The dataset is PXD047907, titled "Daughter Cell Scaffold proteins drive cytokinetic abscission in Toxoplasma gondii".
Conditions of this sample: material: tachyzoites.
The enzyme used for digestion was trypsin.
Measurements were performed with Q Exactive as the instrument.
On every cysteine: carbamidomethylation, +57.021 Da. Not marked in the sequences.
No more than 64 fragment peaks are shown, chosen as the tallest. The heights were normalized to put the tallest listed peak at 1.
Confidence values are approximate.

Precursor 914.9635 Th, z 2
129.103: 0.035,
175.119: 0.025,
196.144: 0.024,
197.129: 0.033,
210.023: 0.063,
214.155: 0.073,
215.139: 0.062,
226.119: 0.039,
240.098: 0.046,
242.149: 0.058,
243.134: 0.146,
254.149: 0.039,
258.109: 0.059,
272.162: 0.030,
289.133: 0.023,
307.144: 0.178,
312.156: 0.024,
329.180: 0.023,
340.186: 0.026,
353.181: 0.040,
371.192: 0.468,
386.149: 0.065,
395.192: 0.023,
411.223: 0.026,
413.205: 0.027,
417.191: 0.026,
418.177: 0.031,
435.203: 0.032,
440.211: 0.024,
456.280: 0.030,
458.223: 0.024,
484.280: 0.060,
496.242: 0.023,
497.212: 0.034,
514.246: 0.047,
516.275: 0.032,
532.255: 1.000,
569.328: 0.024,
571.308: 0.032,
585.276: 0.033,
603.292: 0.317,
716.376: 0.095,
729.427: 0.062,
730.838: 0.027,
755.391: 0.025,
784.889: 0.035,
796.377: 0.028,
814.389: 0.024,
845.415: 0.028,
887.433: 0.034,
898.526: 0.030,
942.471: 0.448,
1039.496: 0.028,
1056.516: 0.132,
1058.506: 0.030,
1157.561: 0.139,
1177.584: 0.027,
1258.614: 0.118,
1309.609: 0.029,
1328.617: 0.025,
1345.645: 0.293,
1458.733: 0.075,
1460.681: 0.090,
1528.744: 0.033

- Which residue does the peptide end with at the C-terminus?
  Lysine [K].

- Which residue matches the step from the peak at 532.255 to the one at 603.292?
  The gap amounts to 71.037; the matching residue is alanine (A) at residue mass 71.037.

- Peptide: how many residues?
  Residue count: 16.

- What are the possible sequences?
  LEQISTTNPELAPQCK
ID confidence: secure, 99%
Runners-up: -

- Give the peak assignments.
  129.10 [y1-18], 214.16 [internal QI-28], 215.14 [a2], 226.12 [internal PQ], 240.10 [internal EQ-18], 242.15 [internal QI], 243.13 [b2], 258.11 [internal EQ], 289.13 [y2-18], 307.14 [y2], 329.18 [internal QIS], 340.19 [internal PEL], 353.18 [b3-18], 371.19 [b3], 386.15 [internal PQC], 411.22 [internal PELA], 417.19 [y3-18], 418.18 [y3-17], 435.20 [y3], 456.28 [a4], 458.22 [internal EQIS], 484.28 [b4], 514.25 [y4-18], 532.26 [y4], 571.31 [b5], 603.29 [y5], 716.38 [y6], 755.39 [b7-18], 784.89 [y14-18(2+)], 845.42 [y7], 942.47 [y8], 1039.50 [y9-17], 1056.52 [y9], 1157.56 [y10], 1258.61 [y11], 1328.62 [y12-17], 1345.65 [y12], 1458.73 [y13]

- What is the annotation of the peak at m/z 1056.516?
  The signal at m/z 1056.516 is annotated y9: the last 9 residues (NPELAPQCK), charge 1+.

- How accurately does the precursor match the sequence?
  theoretical_mz=914.9591; error=+4.8 ppm.

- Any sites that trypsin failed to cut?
  None present.